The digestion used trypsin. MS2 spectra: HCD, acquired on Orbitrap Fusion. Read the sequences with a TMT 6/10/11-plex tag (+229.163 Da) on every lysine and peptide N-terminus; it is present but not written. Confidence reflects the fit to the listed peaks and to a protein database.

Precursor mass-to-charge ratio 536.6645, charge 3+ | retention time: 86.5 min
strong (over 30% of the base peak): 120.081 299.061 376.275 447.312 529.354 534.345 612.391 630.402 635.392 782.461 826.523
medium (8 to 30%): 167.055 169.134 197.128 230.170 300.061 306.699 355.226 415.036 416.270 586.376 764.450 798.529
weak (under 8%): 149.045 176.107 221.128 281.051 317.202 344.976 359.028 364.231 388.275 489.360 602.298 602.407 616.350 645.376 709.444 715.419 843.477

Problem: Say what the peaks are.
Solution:
- 376.275: y1+ +K
- 447.312: y2+ +A
- 534.345: y3+ +S
- 635.392: y4+ +T
- 782.461: y5+ +F
- 317.202: b1+ +S
- 416.270: b2+ +V
- 529.354: b3+ +L
- 630.402: b4+ +T
- 826.523: b6+ +PV
- 764.450: y5-H2O+
- 612.391: b4-H2O+
- 709.444: b5-H2O+
- 388.275: a2+
- 602.407: a4+
- 798.529: a6+
- 169.134: PV-CO internal
- 197.128: PV internal
- 120.081: immonium F
- 230.170: cleaved tag

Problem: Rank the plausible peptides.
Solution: SVLTPVFTSAK
P(correct): 99%
Also possible: -